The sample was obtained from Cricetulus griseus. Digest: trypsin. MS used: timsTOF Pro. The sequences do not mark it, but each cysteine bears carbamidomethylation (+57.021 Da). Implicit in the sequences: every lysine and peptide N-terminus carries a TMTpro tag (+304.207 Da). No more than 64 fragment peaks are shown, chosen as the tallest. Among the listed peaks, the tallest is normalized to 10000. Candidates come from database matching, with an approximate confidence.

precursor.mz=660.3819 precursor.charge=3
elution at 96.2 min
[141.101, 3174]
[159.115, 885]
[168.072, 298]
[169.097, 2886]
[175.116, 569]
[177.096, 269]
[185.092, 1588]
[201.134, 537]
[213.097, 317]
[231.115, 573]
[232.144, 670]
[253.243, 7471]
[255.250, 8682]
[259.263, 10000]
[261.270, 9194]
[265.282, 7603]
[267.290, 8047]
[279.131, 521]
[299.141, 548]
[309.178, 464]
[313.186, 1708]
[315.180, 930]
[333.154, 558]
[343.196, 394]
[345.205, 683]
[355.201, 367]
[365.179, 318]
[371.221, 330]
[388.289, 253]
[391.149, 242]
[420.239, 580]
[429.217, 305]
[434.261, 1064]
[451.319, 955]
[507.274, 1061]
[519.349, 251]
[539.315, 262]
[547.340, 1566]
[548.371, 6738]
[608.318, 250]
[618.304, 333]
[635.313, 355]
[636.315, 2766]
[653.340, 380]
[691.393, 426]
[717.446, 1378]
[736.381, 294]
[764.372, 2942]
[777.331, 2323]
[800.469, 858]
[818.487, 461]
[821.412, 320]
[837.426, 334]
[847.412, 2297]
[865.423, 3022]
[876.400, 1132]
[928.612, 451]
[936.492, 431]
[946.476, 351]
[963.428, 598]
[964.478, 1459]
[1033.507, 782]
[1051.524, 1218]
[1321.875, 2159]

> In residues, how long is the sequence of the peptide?
Its length is 13 residues.

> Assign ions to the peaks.
420.239 = b1 | 451.319 = y1 | 507.274 = b2 | 548.371 = y2 | 608.318 = a3 | 618.304 = b3-H2O | 636.315 = b3 | 736.381 = a4 | 764.372 = b4 | 837.426 = a5 | 847.412 = b5-H2O | 865.423 = b5 | 928.612 = y6 | 936.492 = a6 | 946.476 = b6-H2O | 964.478 = b6 | 1033.507 = b7-H2O | 1051.524 = b7

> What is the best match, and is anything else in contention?
DSEQTVSPAVIPK, 99%
Apparently also in the isolation window: EILGTAQSVGCNVDGR, charge 3, m/z 660.68; its peaks: 547.340 = b2 | 717.446 = b4 | 777.331 = y7 | 818.487 = b5 | 876.400 = y8 | 963.428 = y9